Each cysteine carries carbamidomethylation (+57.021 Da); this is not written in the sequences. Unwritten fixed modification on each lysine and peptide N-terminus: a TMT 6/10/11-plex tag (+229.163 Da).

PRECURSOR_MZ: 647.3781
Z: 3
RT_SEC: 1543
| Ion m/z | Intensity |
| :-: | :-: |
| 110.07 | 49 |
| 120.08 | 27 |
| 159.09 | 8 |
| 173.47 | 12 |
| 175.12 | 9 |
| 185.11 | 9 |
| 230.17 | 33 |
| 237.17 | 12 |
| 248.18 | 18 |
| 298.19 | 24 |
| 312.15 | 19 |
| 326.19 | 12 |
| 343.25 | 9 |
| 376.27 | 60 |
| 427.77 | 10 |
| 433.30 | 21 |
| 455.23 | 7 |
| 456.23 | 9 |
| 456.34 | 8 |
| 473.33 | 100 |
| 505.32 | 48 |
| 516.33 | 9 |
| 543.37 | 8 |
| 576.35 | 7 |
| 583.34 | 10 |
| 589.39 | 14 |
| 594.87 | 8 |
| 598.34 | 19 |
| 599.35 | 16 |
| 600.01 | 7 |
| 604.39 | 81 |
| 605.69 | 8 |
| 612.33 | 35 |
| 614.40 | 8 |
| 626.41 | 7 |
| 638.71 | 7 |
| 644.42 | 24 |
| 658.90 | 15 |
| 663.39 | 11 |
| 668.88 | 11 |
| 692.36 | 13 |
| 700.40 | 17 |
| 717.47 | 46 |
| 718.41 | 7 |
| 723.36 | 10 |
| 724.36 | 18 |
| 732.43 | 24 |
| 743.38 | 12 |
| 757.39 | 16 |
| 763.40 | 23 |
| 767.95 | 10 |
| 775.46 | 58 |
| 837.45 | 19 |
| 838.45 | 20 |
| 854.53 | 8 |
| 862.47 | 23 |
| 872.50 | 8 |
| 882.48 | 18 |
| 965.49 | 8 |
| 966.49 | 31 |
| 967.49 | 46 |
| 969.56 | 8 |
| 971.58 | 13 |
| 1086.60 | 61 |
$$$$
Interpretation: LISTMPVDHLVEK
Reliability: confident
Not ruled out: -
PTMs: only the fixed ones
Formula: C82[13C]8H152N18[15N]2O24S
Monoisotopic mass: 1939.1218 Da
Error: -4.8 ppm
Matched intensity: 47%
Bonds covered: 12 of 12
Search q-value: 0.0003
Source protein: UDP-galactopyranose mutase-like protein (CTHT_0002740, G0RZF1)
Protein's organism: Chaetomium thermophilum
Observed mass: 1939.112 Da
Residues the ladder does not order: none
Fragment annotation:
| m/z | ion |
|---|---|
| 110.07 | immonium H |
| 230.17 | cleaved tag |
| 312.15 | internal PVD |
| 343.25 | b1 |
| 376.27 | y1 |
| 427.77 | y5 2+ |
| 456.34 | b2 |
| 505.32 | y2 |
| 543.37 | b3 |
| 583.34 | y8 2+ |
| 604.39 | y3 |
| 612.33 | b9 2+ |
| 626.41 | b4-H2O |
| 644.42 | b4 |
| 668.88 | b10 2+ |
| 717.47 | y4 |
| 718.41 | b11 2+ |
| 775.46 | b5 |
| 854.53 | y5 |
| 872.50 | b6 |
| 969.56 | y6 |
| 971.58 | b7 |
| 1086.60 | b8 |

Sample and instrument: Origin (species): Thermochaetoides thermophila. Proteins were subjected to digestion with trypsin. The measurements used Q Exactive Plus as the mass spectrometer and HCD for fragmentation.